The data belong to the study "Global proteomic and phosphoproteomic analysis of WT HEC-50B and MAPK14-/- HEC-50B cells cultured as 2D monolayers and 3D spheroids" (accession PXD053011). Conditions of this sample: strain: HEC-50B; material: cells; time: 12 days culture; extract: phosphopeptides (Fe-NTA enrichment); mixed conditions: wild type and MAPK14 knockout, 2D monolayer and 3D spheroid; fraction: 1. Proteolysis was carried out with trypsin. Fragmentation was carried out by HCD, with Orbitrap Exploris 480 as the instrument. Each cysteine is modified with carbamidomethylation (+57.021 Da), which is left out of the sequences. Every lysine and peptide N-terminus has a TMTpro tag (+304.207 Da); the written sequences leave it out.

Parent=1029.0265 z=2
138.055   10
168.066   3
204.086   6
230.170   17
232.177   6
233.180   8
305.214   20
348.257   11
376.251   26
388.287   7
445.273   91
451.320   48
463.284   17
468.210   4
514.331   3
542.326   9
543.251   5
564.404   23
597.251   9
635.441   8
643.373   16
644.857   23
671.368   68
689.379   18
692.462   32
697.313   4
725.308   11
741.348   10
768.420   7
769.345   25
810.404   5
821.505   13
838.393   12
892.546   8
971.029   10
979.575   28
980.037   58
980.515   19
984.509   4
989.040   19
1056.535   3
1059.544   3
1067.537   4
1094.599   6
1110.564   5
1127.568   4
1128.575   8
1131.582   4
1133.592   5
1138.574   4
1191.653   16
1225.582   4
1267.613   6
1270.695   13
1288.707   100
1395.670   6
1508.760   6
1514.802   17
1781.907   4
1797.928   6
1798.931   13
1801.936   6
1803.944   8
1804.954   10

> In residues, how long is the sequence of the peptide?
14 amino acid residues.

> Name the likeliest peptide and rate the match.
AS[+79.9663]PEPPDSAEGALK
Match probability: 99%

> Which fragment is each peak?
y1 at 451.32, y2 at 564.40, y3 at 635.44, y4 at 692.46, y5 at 821.51, y6 at 892.55, y7 at 979.58, y8 at 1094.60, y9 at 1191.65, y10 at 1288.71, y10^2 at 644.86, y12 at 1514.80, b1 at 376.25, b2 at 543.25, b4 at 769.35, y10-H2O at 1270.70, b2-H3PO4 at 445.27, b3-H3PO4 at 542.33, b4-H3PO4 at 671.37, b5-H3PO4 at 768.42, b8-H3PO4 at 1067.54, b9-H3PO4 at 1138.57, b10-H3PO4 at 1267.61, b12-H3PO4 at 1395.67, b13-H3PO4 at 1508.76, a1 at 348.26, a4 at 741.35, p-H3PO4^2 at 980.04, internal PPDSA at 468.21, internal PPDSAE at 597.25, intact tag at 305.21

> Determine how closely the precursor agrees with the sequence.
Error in ppm: +0.5 (calculated m/z 1029.0260).

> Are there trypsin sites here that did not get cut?
It has none.

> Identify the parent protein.
Probable E3 ubiquitin-protein ligase IRF2BPL (IRF2BPL, Q9H1B7), residues 546 to 559.